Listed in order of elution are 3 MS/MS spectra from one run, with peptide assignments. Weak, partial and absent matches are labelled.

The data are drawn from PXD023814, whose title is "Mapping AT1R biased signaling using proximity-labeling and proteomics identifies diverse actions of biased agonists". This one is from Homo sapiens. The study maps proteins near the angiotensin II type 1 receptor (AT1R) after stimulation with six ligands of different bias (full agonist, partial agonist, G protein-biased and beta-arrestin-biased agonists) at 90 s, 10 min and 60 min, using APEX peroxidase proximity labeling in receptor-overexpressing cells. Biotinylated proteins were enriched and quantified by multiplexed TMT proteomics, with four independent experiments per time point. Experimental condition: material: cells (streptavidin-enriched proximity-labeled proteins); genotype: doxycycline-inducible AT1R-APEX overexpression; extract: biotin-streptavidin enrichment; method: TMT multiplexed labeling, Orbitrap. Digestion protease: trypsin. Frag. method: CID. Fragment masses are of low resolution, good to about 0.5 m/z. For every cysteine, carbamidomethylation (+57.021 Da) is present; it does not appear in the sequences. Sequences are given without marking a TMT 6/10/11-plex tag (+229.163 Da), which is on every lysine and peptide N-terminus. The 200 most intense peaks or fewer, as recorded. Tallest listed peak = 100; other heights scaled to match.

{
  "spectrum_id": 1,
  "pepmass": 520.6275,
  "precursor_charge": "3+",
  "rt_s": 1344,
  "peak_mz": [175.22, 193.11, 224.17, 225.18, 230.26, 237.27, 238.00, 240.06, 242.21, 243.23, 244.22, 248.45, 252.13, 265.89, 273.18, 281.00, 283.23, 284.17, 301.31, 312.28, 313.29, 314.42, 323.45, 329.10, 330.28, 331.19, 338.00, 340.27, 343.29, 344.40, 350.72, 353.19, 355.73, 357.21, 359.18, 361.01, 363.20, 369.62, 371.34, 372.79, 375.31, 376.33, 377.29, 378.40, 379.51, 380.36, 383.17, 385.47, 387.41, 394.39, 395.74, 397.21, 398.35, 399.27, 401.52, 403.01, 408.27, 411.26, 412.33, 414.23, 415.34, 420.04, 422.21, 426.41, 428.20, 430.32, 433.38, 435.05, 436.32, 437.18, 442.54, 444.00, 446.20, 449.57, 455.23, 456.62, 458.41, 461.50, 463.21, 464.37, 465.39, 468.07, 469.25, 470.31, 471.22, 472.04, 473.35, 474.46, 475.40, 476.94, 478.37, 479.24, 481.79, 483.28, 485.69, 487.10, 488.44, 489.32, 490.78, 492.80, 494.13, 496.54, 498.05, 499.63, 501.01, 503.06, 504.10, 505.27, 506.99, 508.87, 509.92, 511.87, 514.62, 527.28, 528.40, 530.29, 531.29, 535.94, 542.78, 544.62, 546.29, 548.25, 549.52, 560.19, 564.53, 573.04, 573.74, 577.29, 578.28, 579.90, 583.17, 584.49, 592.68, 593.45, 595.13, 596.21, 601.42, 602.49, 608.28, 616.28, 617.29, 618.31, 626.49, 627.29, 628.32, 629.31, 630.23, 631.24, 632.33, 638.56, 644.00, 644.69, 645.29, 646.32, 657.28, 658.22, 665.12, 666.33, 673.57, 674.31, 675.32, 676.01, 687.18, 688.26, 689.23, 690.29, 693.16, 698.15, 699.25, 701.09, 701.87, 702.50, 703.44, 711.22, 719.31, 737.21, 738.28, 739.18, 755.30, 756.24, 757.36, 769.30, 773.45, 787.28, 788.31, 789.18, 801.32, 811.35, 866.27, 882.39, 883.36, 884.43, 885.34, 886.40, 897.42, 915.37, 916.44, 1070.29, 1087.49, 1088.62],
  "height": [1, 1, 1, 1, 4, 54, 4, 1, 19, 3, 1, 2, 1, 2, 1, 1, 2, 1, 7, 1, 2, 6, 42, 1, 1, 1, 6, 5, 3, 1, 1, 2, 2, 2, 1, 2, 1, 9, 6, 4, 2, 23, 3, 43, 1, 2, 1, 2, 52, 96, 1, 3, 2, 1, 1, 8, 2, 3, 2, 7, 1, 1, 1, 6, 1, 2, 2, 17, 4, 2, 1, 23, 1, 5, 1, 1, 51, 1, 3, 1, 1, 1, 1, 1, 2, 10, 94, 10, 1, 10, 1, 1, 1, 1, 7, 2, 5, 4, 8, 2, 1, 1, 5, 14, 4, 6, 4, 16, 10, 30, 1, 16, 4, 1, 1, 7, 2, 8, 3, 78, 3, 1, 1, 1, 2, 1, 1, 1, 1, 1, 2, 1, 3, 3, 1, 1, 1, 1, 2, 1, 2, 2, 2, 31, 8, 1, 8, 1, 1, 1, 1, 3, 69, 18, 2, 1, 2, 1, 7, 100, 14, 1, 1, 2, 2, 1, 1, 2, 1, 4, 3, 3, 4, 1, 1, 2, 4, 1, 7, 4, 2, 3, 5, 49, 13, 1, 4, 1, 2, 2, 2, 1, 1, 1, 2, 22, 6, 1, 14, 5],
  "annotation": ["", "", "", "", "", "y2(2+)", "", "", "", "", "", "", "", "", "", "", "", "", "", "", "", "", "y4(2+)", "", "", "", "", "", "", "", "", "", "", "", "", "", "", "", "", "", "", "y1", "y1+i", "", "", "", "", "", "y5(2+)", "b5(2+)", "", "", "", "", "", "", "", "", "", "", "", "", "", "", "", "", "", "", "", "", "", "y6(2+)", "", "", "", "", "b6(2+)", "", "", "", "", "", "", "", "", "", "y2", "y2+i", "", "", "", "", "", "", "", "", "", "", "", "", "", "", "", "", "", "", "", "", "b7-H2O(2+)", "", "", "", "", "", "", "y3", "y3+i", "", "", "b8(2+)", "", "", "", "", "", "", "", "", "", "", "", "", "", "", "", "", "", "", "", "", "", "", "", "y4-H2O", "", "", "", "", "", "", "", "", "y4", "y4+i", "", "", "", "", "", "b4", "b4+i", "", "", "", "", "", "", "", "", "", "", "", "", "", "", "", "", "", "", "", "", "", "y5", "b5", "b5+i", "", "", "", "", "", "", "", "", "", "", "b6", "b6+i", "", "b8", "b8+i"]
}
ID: ESVELQN(+0.98)GPK, 99%

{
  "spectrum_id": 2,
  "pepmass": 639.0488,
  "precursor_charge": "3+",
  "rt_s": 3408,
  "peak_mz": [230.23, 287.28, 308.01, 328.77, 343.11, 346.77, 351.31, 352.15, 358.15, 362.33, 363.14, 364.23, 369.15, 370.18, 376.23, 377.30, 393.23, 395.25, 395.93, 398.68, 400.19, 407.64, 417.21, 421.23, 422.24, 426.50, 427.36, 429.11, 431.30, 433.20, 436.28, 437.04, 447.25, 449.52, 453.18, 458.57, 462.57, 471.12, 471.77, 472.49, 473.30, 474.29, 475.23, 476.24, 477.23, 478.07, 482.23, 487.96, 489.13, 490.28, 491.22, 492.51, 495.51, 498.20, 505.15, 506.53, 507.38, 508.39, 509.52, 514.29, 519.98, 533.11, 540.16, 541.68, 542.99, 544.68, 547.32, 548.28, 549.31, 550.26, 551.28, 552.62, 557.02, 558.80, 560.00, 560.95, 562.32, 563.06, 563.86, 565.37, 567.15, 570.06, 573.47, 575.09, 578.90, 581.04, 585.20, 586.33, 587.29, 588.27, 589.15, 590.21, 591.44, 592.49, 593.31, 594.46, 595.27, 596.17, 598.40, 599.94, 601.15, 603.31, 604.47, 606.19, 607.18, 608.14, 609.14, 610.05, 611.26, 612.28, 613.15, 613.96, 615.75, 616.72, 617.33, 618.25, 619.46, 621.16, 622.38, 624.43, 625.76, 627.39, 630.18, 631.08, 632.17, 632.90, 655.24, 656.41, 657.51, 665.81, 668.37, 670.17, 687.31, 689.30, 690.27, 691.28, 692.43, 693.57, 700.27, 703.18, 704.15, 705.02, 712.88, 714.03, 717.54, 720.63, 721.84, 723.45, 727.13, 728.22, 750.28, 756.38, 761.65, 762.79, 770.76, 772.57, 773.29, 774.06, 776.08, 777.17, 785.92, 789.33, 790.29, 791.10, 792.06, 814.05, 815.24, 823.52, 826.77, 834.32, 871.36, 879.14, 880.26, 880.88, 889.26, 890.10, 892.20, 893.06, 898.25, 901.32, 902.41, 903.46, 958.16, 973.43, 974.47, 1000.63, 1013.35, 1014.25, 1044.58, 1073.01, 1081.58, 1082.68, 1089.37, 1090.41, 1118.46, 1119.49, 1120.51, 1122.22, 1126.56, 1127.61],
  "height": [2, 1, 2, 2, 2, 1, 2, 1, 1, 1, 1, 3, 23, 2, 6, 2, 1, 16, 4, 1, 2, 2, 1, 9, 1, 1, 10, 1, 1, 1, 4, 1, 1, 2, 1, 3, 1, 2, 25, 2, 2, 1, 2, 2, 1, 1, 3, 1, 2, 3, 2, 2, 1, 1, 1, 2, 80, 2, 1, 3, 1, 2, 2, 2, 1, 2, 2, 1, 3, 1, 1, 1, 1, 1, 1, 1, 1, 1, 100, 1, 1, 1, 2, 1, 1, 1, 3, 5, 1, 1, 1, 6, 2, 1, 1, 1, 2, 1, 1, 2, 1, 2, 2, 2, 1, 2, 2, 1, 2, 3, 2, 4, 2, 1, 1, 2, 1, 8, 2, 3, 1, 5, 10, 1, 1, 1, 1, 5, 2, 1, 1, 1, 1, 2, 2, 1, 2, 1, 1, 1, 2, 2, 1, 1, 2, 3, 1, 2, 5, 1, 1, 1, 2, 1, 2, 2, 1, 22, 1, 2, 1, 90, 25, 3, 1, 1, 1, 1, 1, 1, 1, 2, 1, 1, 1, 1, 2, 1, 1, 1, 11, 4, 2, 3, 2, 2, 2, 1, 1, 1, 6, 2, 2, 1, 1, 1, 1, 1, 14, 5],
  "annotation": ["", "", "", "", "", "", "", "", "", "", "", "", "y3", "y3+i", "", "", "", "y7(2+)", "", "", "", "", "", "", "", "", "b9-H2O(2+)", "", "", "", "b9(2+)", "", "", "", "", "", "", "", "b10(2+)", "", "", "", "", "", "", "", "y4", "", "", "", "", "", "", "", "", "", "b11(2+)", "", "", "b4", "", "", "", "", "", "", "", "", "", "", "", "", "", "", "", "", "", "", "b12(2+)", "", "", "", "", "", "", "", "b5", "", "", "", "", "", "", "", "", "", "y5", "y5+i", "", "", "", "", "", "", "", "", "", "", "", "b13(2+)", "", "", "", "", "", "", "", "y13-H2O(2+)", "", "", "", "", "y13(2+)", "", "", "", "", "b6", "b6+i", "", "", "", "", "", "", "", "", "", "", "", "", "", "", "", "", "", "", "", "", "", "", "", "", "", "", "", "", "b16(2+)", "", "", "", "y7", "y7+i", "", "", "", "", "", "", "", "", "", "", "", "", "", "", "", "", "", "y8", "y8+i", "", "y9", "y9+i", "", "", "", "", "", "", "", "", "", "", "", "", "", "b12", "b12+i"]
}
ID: AAAAAAASGAAIPPLIPPR, 99%

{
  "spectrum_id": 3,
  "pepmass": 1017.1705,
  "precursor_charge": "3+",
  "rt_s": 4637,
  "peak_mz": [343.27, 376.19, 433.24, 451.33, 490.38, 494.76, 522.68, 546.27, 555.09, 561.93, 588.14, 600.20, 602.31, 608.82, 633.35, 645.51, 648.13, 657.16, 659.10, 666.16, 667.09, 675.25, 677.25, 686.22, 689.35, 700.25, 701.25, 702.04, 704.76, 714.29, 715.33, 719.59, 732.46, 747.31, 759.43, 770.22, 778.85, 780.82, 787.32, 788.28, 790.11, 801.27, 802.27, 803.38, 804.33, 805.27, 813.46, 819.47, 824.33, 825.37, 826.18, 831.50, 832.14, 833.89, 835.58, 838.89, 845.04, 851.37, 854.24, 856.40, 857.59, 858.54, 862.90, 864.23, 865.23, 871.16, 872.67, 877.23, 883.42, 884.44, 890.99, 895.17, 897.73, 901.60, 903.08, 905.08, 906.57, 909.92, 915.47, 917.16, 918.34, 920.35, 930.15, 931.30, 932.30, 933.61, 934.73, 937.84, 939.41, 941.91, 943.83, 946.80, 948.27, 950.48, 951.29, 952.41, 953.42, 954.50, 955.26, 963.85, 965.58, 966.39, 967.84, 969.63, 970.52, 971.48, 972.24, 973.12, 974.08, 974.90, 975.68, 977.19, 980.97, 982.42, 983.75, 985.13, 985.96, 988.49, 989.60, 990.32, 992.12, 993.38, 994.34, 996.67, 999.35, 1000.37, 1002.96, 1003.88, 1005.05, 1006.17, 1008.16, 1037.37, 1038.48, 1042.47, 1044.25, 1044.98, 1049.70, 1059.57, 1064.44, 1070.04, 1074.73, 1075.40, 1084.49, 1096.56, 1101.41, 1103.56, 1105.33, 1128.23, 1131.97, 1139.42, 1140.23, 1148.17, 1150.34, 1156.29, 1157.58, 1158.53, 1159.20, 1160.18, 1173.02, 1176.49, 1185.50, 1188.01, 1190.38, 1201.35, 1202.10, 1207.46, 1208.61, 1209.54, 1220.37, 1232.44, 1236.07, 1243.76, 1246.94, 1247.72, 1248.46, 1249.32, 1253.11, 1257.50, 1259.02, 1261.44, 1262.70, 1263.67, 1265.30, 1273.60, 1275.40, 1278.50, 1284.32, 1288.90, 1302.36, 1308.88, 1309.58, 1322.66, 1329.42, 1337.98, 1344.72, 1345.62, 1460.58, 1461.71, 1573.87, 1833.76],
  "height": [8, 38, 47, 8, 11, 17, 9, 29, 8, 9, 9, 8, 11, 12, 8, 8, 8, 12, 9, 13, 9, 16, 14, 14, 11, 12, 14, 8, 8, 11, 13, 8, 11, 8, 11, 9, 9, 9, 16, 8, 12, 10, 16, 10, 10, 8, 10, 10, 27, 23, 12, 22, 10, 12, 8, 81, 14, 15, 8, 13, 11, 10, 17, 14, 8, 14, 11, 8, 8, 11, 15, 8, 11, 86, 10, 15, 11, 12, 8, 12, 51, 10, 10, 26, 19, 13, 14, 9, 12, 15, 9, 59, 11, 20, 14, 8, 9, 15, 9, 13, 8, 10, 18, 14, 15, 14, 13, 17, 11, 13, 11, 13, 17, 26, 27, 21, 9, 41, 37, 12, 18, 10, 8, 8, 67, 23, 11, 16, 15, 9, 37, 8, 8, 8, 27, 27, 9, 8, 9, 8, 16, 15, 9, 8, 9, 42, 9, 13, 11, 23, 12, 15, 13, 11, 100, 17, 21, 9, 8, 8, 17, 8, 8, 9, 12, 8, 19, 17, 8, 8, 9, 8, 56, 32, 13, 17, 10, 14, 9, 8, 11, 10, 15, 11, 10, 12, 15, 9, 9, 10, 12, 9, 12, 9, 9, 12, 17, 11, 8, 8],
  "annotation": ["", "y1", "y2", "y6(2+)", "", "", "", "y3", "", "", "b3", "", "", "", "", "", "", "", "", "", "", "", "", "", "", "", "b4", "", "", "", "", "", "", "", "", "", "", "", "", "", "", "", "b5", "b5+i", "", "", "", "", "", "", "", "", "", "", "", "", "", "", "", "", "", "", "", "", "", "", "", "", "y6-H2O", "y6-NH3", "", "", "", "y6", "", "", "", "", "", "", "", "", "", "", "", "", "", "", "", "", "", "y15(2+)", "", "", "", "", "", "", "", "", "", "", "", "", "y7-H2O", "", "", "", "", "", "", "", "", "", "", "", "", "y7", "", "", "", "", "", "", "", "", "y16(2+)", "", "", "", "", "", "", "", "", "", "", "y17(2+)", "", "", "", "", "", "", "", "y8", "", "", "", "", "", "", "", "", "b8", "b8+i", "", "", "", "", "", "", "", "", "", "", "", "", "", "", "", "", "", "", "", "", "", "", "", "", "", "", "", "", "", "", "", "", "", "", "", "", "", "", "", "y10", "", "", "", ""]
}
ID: NEDLTELLNGMDEELDSPEELGK picked at isotope +1, 45% or NEDLTELLN(+0.98)GMDEELDSPEELGK, 40%